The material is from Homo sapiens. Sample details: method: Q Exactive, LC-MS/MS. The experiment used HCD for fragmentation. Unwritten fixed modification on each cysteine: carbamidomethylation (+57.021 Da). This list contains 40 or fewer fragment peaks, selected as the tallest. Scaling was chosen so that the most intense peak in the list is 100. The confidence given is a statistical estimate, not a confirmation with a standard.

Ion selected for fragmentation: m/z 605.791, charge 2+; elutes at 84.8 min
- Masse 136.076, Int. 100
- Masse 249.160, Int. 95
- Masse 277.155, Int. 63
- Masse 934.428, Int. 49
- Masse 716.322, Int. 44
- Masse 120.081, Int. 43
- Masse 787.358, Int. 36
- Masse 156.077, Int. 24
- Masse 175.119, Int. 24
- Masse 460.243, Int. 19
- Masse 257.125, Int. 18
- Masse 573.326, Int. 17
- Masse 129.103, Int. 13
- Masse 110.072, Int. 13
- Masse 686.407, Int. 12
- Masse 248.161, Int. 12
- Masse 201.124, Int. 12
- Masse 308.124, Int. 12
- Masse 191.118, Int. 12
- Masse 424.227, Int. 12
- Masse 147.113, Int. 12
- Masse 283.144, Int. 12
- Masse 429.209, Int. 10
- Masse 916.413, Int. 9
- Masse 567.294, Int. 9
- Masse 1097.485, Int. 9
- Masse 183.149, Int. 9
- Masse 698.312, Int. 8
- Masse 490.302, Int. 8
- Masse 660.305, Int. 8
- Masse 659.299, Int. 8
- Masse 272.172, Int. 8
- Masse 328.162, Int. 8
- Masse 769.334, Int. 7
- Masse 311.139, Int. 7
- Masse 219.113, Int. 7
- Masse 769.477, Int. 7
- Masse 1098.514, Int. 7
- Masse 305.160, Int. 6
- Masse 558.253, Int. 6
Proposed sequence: IYFAGTETATH
Probability: 0.99
Formula: C55H79N13O18 | Monoisotopic mass: 1209.5666 Da | Matched intensity: 75% | Source protein: Amine oxidase [flavin-containing] B (MAOB, P27338) | Species: Homo sapiens | Order not shown by the fragments: none
Matched peaks: 110.072 [H immonium], 120.081 [F immonium], 136.076 [Y immonium], 156.077 [y1], 191.118 [int. FA-28], 219.113 [int. FA], 249.160 [a2], 257.125 [y2], 277.155 [b2], 283.144 [int. YF-28], 311.139 [int. YF], 328.162 [y3], 424.227 [b3], 429.209 [y4], 558.253 [y5], 659.299 [y6], 698.312 [y7-18], 716.322 [y7], 787.358 [y8], 916.413 [y9-18], 934.428 [y9], 1097.485 [y10]